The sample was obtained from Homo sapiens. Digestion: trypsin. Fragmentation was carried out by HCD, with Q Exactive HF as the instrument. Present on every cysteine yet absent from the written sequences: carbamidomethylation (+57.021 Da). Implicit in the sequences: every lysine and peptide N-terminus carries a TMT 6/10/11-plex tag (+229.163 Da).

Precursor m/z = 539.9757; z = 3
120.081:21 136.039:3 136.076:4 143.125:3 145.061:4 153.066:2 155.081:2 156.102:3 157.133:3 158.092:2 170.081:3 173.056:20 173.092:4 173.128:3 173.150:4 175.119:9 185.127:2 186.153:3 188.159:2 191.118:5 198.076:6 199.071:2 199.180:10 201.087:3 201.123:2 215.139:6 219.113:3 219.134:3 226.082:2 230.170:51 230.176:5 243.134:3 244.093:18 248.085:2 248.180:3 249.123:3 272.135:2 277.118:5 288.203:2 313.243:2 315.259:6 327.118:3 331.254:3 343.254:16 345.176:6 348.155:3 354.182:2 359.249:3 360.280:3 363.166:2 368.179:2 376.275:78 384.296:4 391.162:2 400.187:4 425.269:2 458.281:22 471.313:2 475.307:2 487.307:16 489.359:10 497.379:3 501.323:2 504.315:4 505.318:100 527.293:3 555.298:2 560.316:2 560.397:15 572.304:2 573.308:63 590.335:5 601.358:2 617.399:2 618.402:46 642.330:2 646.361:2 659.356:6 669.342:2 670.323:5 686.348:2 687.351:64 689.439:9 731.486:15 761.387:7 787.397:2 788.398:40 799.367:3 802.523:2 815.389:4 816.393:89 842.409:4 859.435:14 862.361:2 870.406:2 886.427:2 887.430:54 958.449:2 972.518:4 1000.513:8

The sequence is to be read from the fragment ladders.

Precursor m/z 539.9757 at 3+ works out to 1616.905 Da neutral mass.

The y series goes from the C-terminus, and its starting value is water plus a proton (19.018):
y1 376.275: +357.257 = K(+229.16)
y2 505.318: +129.043 = E
y3 618.402: +113.084 = L/I
y4 731.486: +113.084 = L/I
y5 802.523: +71.037 = A
From: last y ion; to: whole peptide (MH+); difference: 815.39 = a gap of unknown composition

In the b series, reading runs from the N-terminus and begins at a proton (1.007):
b1 343.254: +342.247 = L/I with the terminal +229.16
b2 458.281: +115.027 = D
b3 573.308: +115.027 = D
b4 687.351: +114.043 = N
b5 816.393: +129.042 = E
b6 887.430: +71.037 = A
b7 1000.513: +113.083 = L/I
Beyond the last b ion, up to the whole peptide (MH+, less water): 599.39 = a gap of unknown composition

The matching sequence is LDDNEALIEK, which has a calculated mass of 1616.903 Da. The masses do not tell L from I, so that choice is not read from the ladders.

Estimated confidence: very strong, 99%
Assignments:
157.133 → int(AL-CO)
173.092 → int(EA-CO)
185.127 → int(AL)
201.087 → int(EA)
215.139 → int(IE-CO)
226.082 → int(NE-H2O)
230.170 → tag ion
243.134 → int(IE)
244.093 → int(NE)
315.259 → a1+
343.254 → b1+
359.249 → y1-NH3+
376.275 → y1+
458.281 → b2+
487.307 → y2-H2O+
505.318 → y2+
555.298 → b3-H2O+
572.304 → y8-NH3++
573.308 → b3+
618.402 → y3+
659.356 → a4+
669.342 → b4-H2O+
670.323 → b4-NH3+
687.351 → b4+
731.486 → y4+
788.398 → a5+
799.367 → b5-NH3+
802.523 → y5+
816.393 → b5+
859.435 → a6+
870.406 → b6-NH3+
887.430 → b6+
972.518 → a7+
1000.513 → b7+